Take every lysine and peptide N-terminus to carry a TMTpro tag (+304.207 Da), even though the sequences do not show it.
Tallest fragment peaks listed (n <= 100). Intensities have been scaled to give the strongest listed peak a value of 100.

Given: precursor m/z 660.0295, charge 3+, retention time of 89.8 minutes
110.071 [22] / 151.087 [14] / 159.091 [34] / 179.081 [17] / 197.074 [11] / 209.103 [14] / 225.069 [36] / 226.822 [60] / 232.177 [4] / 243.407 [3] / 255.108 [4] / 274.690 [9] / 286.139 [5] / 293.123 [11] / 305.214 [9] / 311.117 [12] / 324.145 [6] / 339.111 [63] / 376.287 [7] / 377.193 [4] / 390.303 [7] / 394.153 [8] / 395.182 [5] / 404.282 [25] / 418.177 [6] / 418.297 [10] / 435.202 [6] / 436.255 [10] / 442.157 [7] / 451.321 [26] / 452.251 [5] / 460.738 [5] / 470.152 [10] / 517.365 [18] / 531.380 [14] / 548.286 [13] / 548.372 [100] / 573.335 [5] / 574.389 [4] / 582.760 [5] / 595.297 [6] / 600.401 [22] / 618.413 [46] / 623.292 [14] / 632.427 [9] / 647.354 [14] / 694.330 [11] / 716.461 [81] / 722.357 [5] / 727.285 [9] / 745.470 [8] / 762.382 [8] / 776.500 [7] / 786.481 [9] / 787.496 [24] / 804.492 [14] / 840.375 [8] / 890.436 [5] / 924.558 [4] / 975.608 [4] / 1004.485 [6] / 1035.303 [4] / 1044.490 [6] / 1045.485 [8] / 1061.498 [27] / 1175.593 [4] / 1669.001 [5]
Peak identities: {"435.202": "y3", "548.286": "y4", "647.354": "y5", "762.382": "y6", "890.436": "y8", "1004.485": "y9", "1061.498": "y10", "404.282": "b1", "517.365": "b2", "618.413": "b3", "804.492": "b4", "418.177": "y3-NH3", "722.357": "y13-H2O++", "600.401": "b3-H2O", "786.481": "b4-H2O", "376.287": "a1", "776.500": "a4", "286.139": "internal-ADV", "159.091": "immonium W", "305.214": "tag ion"}
Putative peptide: VITWIGNGADVLMER
Chance of being right: 99%
Not ruled out: none close
PTMs: only the fixed ones | Formula: C82[13C]7H145N21[15N]2O25S | Share of listed intensity explained: 29% | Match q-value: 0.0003 | Precursor neutral mass: 1977.067 Da | Residues the ladder does not order: G8-A9, M13-R15

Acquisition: The proteins had been digested by trypsin. Instrument for these spectra: Orbitrap Fusion Lumos.